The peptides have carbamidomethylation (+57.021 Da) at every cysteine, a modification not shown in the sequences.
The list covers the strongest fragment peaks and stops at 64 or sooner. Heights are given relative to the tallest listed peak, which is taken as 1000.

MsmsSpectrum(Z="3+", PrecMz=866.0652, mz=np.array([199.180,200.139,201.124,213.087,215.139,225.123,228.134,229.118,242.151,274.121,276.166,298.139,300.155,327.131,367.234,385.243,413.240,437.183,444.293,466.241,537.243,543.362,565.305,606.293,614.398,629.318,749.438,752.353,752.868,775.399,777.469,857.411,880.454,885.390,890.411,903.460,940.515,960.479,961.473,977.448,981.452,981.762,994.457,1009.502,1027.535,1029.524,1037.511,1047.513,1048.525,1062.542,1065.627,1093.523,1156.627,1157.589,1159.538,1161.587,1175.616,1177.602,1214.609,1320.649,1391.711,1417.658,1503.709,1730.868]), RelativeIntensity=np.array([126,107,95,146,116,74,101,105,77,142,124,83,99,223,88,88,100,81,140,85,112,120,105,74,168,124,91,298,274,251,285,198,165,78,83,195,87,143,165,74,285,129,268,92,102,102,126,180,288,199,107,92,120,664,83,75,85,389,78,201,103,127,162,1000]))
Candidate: FTYTTTFTENPAEVESQLNM(ox)TR (possible, 60%)
Peak assignments:
- y2 +TR, 276.166
- y4 +NM(ox), 537.243
- y8, 994.457
- y9 +V, 1093.523
- y9-CH4SO, 1029.524

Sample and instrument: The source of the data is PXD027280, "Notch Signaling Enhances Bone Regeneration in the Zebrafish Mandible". Species sampled: Danio rerio. Sample conditions: material: regenerating mandible tissue. Proteins were proteolysed with trypsin. The instrument used was Q Exactive HF. Where isotope peaks gave a fragment's charge, it was converted to its singly charged m/z.